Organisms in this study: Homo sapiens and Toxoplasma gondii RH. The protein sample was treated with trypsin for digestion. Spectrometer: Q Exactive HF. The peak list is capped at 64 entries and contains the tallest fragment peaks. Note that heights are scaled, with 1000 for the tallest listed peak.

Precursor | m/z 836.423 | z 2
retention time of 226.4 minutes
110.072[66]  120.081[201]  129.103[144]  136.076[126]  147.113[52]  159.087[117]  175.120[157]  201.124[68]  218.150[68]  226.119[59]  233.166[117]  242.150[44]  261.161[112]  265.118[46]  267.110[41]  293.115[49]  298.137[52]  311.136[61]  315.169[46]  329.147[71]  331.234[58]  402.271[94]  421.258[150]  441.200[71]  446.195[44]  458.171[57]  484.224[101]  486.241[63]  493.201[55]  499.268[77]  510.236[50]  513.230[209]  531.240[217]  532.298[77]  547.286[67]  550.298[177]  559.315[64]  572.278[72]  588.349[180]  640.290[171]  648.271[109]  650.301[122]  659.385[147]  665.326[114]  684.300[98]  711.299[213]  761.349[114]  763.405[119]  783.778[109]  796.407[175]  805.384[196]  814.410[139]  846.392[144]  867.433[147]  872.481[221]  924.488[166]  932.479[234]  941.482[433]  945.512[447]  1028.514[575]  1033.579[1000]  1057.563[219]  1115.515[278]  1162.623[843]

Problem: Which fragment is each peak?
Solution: 147.113 = y1 +K, 218.150 = y2 +A, 331.234 = y3 +I, 402.271 = y4 +A, 588.349 = y5 +W, 659.385 = y6 +A, 1033.579 = y10, 1162.623 = y11 +E, 129.103 = y1-H2O, 201.124 = y2-NH3, 329.147 = b4-H2O, 242.150 = int GLA, 120.081 = F immonium, 136.076 = Y immonium

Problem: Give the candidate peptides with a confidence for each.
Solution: GTSTYEGFGLAWAIAK
Confidence: very strong, 99%

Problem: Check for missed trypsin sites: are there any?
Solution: It has none.

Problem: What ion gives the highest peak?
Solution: Ion: y10. m/z: 1033.579. Corresponds to the last 10 residues (GFGLAWAIAK), charge 1+.